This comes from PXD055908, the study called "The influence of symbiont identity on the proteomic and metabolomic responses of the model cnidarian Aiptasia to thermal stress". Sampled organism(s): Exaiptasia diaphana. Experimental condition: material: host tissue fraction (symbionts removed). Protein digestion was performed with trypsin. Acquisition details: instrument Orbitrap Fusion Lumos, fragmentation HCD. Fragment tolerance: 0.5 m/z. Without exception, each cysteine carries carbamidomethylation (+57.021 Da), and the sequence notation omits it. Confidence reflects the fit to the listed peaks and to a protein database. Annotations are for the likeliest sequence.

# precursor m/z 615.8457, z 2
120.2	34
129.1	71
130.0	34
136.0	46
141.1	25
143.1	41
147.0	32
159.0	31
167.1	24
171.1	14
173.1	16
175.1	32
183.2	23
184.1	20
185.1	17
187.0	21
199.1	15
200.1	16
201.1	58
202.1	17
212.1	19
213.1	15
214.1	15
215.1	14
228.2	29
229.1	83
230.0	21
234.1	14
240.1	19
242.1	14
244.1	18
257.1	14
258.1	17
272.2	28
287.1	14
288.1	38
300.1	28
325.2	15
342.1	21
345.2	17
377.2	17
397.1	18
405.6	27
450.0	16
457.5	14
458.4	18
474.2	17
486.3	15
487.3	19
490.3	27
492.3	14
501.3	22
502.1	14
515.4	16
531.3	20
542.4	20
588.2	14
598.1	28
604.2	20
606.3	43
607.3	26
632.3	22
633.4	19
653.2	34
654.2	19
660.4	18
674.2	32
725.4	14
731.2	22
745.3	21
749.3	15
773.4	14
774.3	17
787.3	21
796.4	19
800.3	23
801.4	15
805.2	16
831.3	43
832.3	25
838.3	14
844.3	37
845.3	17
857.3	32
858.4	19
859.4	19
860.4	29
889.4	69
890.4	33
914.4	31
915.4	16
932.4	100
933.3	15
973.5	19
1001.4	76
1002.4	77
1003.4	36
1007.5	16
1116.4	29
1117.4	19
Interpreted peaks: 175.1 -> y1; 201.1 -> a2; 212.1 -> b2-NH3; 229.1 -> b2; 257.1 -> y2-NH3; 342.1 -> b3; 474.2 -> y4; 486.3 -> b5; 531.3 -> y5; 632.3 -> y6; 745.3 -> y7; 889.4 -> y9; 890.4 -> y9 M+1; 1002.4 -> y10; 1003.4 -> y10 M+1; 1116.4 -> y11; 1117.4 -> y11 M+1
Best candidate: NNLGSITGISVR
Chance of being right: 99%
Theoretical neutral mass: 1229.6728 Da; Precursor error: +3.3 ppm; Cleavages seen: 8 of 11; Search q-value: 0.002; Protein match: Metalloendopeptidase (A0A913Y7V8); Location: 350-361; Organism: Exaiptasia diaphana; Observed mass: 1229.677 Da